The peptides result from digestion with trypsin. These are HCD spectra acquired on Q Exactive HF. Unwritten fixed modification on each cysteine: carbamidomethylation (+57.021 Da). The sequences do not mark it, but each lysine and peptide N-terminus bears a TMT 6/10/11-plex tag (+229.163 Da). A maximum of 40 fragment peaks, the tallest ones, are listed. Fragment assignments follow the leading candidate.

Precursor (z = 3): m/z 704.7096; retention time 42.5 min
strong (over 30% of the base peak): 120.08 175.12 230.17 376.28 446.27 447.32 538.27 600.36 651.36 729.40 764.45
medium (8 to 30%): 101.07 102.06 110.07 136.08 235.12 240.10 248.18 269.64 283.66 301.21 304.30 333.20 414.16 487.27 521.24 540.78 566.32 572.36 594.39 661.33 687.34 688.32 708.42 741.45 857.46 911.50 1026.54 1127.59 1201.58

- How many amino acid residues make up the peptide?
  A total of 16 residues.

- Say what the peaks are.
  175.12 -> y1, 538.27 -> y4, 269.64 -> y4^2+, 651.36 -> y5, 764.45 -> y6, 911.50 -> y7, 1026.54 -> y8, 1127.59 -> y9, 301.21 -> b1, 487.27 -> b3, 600.36 -> b4, 729.40 -> b5, 857.46 -> b6, 1201.58 -> b9, 521.24 -> y4-NH3, 572.36 -> a4, 235.12 -> internal PH, 101.07 -> imm Q, 102.06 -> imm E, 110.07 -> imm H, 120.08 -> imm F, 230.17 -> intact tag

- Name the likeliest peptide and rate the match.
  AEGLEQQTDFLLPHER
Assignment confidence: fairly high

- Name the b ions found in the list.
  b1, b3, b4, b5, b6 and b9.